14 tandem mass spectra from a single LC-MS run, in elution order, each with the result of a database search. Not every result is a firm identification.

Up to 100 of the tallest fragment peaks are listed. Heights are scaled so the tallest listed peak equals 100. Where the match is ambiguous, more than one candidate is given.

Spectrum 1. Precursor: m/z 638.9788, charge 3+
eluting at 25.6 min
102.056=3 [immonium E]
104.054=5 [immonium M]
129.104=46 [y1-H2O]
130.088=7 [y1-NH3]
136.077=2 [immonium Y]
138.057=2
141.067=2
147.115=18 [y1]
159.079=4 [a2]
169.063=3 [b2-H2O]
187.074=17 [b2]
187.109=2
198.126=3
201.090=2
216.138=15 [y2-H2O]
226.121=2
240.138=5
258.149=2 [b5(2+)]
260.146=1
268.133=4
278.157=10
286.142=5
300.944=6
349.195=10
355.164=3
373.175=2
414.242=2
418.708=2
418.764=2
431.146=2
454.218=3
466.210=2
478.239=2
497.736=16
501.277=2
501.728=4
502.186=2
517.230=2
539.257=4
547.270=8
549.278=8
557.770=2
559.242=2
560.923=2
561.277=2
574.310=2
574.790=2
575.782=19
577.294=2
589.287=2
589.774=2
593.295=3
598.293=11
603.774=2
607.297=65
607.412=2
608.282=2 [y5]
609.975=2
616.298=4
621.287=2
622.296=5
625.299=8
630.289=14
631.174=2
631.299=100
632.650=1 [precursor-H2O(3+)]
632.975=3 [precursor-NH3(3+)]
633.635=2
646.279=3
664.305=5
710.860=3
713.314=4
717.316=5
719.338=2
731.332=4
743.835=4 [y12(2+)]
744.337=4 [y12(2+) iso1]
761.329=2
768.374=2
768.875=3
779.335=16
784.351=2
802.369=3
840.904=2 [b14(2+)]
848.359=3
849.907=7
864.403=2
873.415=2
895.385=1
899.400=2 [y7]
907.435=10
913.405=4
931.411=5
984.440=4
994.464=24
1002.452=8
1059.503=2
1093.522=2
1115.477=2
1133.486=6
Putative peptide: GELKSENKEYQENMSK as its M+1 isotope
Match probability: 70%

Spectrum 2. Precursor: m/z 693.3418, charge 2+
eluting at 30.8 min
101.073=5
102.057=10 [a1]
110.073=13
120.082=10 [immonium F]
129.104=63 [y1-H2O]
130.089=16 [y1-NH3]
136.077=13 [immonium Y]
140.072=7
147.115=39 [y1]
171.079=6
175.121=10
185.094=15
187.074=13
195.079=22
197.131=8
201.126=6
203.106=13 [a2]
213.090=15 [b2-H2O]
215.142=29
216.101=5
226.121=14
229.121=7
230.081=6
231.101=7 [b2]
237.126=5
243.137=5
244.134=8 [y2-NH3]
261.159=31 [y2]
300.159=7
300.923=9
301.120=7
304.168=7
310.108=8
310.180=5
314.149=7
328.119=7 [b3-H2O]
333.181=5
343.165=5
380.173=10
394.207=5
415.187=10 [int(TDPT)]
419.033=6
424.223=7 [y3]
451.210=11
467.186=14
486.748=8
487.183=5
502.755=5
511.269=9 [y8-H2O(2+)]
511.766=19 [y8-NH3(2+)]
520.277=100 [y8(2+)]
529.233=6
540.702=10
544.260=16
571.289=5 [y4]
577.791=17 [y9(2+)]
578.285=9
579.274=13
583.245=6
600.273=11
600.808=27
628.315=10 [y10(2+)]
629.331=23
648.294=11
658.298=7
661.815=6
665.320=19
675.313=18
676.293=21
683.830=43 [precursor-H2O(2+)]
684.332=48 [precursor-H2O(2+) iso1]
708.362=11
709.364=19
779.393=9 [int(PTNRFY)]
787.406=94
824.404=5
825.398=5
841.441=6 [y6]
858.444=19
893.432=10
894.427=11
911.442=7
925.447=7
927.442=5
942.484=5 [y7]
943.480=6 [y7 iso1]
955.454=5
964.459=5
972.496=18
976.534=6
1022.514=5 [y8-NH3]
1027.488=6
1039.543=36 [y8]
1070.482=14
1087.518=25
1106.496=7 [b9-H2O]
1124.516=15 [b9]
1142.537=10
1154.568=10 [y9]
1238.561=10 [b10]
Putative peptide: ETDPTNRFYNK as its M+1 isotope
Match probability: 99%
Order not fixed by the main ion series: N6-R7

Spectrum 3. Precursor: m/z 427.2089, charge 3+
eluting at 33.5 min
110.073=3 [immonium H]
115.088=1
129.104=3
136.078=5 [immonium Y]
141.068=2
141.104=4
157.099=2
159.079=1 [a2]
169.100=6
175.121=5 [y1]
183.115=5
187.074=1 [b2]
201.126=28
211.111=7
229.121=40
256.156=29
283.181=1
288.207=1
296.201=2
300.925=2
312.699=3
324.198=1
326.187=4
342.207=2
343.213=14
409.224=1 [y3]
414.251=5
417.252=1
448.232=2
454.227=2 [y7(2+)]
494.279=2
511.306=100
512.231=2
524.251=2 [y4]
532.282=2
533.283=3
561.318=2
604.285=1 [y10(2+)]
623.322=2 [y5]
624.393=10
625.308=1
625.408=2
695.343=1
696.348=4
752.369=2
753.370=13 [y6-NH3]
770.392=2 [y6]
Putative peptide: ADGQHFVDAYR as its M+1 isotope
Match probability: 90%
Order not fixed by the main ion series: G3-Q4, A9-Y10

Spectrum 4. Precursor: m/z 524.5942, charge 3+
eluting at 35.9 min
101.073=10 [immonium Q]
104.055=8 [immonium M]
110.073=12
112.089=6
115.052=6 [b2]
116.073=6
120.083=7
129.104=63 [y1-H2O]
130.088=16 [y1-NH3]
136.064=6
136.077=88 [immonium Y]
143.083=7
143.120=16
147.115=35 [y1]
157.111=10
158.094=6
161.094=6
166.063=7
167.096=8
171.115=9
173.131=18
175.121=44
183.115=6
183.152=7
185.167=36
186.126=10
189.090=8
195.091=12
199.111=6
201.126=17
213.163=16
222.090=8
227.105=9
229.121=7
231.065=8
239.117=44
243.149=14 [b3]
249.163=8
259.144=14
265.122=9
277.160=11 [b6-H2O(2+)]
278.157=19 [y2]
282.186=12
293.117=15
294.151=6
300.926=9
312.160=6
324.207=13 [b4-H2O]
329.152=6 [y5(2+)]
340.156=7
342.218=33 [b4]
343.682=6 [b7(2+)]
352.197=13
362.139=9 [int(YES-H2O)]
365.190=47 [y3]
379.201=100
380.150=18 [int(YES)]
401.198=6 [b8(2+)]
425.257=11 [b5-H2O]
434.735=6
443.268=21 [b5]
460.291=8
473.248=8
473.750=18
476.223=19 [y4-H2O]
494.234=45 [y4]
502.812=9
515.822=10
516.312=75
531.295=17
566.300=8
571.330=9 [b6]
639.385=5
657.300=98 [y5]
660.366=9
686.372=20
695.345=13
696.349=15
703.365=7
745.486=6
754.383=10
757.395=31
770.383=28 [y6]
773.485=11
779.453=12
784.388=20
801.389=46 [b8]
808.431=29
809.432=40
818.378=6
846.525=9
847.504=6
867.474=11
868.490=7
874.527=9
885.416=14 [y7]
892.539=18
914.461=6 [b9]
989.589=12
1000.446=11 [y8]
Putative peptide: GGKVTQDDLYESMK as its M+1 isotope
Match probability: 99%
Order not fixed by the main ion series: none

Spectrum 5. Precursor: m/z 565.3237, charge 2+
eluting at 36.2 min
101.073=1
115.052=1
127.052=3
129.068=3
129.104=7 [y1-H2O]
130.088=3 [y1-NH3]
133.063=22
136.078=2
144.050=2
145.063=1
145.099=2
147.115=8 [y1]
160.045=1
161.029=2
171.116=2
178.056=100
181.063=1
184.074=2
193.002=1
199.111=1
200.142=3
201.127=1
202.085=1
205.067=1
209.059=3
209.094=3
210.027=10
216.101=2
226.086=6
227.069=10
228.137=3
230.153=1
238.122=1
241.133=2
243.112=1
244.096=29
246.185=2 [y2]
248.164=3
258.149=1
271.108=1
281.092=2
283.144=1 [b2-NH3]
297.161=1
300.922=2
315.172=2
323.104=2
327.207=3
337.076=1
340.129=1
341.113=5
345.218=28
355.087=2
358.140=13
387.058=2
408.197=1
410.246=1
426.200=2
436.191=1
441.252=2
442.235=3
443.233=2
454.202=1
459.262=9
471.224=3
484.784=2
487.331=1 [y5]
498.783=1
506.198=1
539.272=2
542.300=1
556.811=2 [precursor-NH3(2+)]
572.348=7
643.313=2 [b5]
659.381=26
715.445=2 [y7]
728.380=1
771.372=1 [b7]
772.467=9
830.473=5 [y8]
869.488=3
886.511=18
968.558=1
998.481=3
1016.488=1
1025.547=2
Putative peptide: NK[Carbamidomethyl]DDIAGIVK
Match probability: 40%

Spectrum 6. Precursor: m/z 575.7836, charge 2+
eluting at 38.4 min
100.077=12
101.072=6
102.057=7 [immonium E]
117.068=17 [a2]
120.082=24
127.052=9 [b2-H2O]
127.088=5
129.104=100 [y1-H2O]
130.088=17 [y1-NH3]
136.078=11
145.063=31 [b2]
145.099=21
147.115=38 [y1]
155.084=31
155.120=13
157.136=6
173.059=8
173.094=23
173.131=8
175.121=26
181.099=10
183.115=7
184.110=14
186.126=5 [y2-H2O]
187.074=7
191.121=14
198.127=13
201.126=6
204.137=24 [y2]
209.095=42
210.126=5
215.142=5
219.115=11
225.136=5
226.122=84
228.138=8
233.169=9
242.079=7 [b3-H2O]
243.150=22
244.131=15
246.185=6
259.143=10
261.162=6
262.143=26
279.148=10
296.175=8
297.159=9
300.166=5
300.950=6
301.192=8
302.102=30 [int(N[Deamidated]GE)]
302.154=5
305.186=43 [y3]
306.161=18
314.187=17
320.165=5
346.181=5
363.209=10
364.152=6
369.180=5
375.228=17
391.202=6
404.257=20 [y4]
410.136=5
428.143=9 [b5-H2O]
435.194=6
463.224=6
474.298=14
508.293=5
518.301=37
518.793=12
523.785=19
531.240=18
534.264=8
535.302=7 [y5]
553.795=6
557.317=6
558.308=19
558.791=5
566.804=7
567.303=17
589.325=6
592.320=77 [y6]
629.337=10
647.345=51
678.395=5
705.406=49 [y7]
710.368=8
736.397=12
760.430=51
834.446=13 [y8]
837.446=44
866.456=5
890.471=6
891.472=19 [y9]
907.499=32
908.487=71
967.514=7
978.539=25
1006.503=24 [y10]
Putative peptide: GSN[Deamidated]GELGMVTGK
Match probability: 99%
Order not fixed by the main ion series: G1-S2

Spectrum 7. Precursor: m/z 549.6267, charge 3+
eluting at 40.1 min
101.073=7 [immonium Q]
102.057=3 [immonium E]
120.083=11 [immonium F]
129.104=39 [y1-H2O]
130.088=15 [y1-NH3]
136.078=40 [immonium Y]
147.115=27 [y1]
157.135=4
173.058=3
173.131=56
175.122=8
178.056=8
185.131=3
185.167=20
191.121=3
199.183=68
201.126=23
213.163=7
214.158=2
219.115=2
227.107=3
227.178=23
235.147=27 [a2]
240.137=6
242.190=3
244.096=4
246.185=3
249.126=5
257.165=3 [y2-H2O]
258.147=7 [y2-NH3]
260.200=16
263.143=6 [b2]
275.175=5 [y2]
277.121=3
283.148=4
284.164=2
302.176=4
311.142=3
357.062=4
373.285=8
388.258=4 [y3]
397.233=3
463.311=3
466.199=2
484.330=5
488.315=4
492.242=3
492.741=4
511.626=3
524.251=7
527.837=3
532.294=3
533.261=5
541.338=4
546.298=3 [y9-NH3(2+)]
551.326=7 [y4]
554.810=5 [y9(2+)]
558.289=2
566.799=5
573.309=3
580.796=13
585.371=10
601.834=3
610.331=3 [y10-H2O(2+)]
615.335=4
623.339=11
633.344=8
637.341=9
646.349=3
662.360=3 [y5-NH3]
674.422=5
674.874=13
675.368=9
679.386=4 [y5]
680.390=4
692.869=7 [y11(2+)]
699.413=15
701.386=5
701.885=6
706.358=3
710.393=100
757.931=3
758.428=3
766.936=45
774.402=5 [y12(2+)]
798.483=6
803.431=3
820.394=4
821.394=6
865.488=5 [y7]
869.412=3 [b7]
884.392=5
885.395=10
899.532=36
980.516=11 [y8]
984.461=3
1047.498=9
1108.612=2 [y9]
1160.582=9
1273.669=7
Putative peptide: VYFEKN[Deamidated]SVQYLQK
Match probability: 99%
Order not fixed by the main ion series: F3-E4

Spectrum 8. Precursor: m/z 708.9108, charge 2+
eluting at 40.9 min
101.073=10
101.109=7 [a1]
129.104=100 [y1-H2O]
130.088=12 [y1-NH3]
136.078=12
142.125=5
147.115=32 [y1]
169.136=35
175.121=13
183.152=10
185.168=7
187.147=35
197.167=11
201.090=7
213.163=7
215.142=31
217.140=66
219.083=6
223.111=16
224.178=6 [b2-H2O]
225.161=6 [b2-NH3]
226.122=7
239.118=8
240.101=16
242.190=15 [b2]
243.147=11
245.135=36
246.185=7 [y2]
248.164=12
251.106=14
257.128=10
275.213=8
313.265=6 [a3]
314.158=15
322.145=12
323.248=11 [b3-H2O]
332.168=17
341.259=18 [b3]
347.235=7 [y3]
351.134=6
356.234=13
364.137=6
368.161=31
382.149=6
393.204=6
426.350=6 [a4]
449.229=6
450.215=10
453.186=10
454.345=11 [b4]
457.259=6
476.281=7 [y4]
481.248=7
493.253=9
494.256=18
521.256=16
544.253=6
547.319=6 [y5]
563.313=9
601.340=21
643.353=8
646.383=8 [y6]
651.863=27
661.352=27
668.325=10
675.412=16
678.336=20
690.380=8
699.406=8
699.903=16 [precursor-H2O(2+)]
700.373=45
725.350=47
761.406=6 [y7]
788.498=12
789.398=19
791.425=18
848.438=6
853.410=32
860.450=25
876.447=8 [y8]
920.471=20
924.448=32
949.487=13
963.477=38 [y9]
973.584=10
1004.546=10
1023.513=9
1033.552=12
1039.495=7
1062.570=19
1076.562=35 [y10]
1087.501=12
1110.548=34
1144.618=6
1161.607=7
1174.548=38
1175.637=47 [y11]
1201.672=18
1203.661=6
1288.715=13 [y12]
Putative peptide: KLVISDDVAETVK
Match probability: 99%
Order not fixed by the main ion series: none

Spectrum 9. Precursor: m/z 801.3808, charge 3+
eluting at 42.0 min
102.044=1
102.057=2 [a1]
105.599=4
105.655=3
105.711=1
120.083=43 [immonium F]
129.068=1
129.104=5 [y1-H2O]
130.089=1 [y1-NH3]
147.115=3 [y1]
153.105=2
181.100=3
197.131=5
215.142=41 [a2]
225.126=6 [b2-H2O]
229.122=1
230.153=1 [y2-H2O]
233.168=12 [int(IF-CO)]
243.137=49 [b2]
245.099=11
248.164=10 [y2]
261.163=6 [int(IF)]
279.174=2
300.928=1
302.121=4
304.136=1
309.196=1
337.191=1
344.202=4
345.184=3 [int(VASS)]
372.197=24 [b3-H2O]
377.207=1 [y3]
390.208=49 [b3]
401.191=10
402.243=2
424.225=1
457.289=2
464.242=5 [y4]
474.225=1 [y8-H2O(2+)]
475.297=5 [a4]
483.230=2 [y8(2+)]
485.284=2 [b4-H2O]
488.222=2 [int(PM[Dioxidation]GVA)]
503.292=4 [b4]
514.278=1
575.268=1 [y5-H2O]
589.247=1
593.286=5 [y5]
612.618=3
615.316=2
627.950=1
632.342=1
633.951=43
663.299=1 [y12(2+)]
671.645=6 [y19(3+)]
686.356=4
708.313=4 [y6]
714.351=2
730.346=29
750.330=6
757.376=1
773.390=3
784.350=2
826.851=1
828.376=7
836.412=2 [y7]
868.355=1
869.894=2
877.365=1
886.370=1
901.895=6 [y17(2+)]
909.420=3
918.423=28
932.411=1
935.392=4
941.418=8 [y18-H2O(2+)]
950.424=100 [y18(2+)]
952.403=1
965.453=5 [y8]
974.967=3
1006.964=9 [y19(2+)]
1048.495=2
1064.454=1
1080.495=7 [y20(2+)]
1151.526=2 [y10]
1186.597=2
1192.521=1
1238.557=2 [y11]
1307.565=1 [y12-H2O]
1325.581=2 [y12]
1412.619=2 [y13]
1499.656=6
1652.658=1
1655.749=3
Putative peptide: EIFLPM[Dioxidation]GVASSSADEKDESETK
Match probability: 85%
Order not fixed by the main ion series: E1-I2, M6-A9, A13-D14

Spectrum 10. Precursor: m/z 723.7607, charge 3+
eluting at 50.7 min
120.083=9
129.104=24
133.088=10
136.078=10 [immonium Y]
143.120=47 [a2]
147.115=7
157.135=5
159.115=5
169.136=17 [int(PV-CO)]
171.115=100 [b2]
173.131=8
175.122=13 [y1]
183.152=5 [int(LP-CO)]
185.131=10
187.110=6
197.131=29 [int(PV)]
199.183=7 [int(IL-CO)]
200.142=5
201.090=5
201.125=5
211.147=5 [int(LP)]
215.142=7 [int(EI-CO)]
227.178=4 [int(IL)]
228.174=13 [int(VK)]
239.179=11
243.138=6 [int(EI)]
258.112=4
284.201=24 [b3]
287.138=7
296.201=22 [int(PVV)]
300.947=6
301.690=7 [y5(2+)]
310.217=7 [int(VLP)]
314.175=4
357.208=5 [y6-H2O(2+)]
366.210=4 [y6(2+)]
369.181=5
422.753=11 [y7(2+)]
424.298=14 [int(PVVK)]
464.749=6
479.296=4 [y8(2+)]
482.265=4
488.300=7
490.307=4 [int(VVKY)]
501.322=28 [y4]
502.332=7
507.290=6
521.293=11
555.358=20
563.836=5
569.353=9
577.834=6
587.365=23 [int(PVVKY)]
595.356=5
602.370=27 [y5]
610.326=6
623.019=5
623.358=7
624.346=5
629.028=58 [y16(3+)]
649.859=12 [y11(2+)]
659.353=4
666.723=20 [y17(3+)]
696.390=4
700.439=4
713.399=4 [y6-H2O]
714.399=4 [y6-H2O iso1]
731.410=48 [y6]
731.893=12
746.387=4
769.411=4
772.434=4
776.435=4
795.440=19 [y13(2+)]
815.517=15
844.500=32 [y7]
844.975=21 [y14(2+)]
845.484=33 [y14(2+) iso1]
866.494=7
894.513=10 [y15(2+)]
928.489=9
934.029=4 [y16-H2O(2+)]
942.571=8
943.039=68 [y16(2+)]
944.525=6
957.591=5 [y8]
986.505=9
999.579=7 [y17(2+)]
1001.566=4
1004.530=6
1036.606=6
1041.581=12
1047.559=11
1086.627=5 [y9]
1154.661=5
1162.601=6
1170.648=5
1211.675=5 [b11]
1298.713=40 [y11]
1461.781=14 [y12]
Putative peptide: AVLPVVKYPDEILETPTKR as its M+1 isotope
Match probability: 99%
Order not fixed by the main ion series: A1-V2, P9-D10, P16-K18

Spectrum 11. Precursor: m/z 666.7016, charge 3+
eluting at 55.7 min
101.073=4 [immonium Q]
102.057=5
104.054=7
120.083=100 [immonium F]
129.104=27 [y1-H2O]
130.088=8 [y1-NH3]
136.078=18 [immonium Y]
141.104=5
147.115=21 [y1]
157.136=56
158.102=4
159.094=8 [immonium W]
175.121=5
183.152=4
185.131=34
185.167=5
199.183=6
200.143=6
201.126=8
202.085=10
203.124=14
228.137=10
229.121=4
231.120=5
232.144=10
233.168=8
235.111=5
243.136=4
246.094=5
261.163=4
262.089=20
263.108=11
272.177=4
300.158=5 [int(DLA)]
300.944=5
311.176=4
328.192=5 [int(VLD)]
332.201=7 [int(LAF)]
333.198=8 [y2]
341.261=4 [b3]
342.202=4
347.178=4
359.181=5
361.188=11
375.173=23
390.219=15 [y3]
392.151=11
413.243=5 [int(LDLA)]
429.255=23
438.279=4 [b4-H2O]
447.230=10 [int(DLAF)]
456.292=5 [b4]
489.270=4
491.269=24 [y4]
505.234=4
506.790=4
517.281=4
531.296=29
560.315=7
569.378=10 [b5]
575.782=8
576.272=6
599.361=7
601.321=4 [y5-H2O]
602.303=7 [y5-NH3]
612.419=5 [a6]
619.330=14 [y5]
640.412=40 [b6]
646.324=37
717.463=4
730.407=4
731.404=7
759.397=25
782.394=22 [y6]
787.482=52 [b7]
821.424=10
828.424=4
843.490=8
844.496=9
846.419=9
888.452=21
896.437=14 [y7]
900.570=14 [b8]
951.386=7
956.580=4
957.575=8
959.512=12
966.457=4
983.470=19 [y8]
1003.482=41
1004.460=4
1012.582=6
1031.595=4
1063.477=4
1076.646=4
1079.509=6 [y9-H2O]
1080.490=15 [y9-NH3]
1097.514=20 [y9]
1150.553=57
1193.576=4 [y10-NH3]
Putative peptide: KVLDLAFLNSNYQTGWK as its M+1 isotope
Match probability: 99%
Order not fixed by the main ion series: K1-L3

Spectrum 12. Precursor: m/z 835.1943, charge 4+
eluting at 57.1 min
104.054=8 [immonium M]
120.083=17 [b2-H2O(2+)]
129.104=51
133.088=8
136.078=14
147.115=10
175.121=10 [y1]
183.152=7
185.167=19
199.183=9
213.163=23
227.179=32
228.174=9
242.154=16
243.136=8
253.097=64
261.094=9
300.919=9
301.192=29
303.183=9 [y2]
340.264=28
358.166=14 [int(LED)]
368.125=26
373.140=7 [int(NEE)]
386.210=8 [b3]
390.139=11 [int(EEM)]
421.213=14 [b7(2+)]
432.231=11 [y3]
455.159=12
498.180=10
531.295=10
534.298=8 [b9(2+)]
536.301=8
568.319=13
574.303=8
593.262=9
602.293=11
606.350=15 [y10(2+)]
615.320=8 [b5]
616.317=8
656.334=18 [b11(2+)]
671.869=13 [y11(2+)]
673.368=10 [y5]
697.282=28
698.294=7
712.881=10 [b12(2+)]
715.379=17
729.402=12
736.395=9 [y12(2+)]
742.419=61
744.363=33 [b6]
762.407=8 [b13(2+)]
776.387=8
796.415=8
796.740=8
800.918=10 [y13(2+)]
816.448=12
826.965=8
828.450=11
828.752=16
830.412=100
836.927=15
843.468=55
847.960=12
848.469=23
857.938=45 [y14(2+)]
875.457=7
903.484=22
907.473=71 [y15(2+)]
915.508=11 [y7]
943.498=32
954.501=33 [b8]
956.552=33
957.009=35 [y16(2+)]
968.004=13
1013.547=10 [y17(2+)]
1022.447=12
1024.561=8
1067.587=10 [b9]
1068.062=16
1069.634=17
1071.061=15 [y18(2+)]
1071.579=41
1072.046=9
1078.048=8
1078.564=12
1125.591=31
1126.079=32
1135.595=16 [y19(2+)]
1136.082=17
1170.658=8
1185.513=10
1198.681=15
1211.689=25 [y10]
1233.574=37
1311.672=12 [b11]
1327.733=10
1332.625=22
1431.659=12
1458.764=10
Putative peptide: KQETQEPLLEDLVVNEEMPAKEIQLEQR as its M+1 isotope
Match probability: 99%
Order not fixed by the main ion series: K1-E3, T4-Q5, P19-K21, E22-I23, Q24-L25

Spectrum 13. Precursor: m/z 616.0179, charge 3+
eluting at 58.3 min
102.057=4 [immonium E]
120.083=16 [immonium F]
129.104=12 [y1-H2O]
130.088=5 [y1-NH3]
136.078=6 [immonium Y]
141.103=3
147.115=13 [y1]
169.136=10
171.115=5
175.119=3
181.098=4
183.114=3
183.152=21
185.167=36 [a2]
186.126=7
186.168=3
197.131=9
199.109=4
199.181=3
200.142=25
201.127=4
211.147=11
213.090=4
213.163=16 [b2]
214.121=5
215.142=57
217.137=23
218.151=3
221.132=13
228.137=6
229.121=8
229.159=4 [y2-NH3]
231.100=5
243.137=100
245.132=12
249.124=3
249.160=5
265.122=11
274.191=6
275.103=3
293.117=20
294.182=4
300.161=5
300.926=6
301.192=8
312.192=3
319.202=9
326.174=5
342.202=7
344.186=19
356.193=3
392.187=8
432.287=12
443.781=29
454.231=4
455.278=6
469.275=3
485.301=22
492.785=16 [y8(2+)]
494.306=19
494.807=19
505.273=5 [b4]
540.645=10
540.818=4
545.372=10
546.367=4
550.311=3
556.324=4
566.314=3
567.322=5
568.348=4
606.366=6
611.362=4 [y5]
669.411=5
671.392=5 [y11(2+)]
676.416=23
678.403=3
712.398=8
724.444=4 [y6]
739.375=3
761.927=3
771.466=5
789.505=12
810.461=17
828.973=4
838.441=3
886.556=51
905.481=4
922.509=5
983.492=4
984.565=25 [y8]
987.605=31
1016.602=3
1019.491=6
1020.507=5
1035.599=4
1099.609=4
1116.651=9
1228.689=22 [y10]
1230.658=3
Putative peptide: IVEYIPFPYLHEVVK
Match probability: 98%
Order not fixed by the main ion series: I1-V2, E3-Y4, P6-F7, P8-Y9, H11-V14

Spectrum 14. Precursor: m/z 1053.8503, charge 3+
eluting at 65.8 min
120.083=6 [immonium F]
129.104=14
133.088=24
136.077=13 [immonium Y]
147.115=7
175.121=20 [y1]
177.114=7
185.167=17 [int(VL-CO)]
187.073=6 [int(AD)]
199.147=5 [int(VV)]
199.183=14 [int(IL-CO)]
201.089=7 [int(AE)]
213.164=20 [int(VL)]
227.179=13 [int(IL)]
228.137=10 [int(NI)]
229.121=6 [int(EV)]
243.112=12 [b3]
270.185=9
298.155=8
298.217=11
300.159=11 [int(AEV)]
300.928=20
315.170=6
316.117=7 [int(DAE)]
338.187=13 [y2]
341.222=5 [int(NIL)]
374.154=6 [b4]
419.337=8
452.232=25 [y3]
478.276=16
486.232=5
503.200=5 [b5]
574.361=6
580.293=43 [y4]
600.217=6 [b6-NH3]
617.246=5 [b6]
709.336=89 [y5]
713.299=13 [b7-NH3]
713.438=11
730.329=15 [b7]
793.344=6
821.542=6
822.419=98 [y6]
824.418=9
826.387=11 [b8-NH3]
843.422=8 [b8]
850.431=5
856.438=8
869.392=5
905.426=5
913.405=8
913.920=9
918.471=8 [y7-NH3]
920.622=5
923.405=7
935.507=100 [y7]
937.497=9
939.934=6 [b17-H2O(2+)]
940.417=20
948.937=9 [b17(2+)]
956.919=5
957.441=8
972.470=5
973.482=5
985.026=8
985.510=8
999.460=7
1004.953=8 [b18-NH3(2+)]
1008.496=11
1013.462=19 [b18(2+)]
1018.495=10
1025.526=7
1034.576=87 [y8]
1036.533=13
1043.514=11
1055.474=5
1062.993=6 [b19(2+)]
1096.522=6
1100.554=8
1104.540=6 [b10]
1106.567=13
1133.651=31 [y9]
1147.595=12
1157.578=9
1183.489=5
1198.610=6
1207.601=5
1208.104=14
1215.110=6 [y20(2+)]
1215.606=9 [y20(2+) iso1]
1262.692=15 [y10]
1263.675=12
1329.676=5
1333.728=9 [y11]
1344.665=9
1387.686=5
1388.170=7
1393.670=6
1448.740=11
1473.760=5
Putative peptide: GANMENILNFEKDYADAEVVLLEQNYR as its M+1 isotope
Match probability: 85%
Order not fixed by the main ion series: G1-N3, N9-F10, E11-D16

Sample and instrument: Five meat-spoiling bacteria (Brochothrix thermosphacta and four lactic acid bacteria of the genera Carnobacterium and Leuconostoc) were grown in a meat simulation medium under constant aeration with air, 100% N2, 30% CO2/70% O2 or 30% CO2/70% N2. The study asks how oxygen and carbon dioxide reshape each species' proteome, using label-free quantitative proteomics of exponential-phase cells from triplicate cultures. Recorded for this sample: material: bacterial cells; medium: meat simulation medium; time: exponential growth phase. Proteolysis was carried out with trypsin. Instrument used: Q Exactive HF-X. Fragmentation used: HCD.